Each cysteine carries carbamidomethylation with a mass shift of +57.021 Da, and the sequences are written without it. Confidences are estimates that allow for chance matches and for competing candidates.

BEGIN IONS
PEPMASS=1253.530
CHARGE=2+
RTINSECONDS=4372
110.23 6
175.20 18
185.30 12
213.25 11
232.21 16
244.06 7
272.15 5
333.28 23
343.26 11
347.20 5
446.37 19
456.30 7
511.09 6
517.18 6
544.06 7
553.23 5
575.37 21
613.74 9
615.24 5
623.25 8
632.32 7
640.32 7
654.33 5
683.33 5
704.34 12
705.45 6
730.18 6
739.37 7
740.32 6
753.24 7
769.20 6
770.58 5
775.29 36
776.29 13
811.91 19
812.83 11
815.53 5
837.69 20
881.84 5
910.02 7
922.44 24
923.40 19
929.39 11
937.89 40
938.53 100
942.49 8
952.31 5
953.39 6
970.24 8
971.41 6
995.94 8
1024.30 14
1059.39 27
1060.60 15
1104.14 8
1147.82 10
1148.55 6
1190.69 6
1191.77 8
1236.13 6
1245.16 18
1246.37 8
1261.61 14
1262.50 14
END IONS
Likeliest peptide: VLSCGN(+0.98)GGSHCDAMHFAEELTGR, 75% / VISCGN(+0.98)GGSHCDAMHFAEELTGR, 20%
Mass alone cannot separate the I and L versions.
Precursor neutral mass: 2505.045 Da
Peak assignments under the best match: 175.20 y1 | 232.21 y2 | 333.28 y3 | 446.37 y4 | 575.37 y5 | 704.34 y6 | 775.29 y7 | 922.44 y8 | 1059.39 y9 | 1190.69 y10 | 1261.61 y11 | 837.69 y14^2+ | 937.89 y17^2+ | 1024.30 y19^2+ | 1104.14 y20^2+ | 1147.82 y21^2+ | 213.25 b2 | 517.18 b5 | 632.32 b6 | 970.24 b10 | 623.25 b12^2+ | 615.24 b6-NH3 | 815.53 b9-H2O | 952.31 b10-H2O | 953.39 b10-NH3 | 185.30 a2 | 272.15 a3 | 942.49 a10 | 110.23 immonium H | 705.45 y6 13C | 776.29 y7 13C | 971.41 b10 13C | 1262.50 y11 13C

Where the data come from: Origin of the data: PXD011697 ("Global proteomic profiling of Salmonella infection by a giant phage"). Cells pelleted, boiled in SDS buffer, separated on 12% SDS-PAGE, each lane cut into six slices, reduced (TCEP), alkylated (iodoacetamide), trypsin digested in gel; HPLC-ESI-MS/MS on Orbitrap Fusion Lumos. Digestion was done with trypsin. MS instrument: Orbitrap Fusion Lumos. Low-resolution MS/MS; allow 0.5 m/z on fragment masses.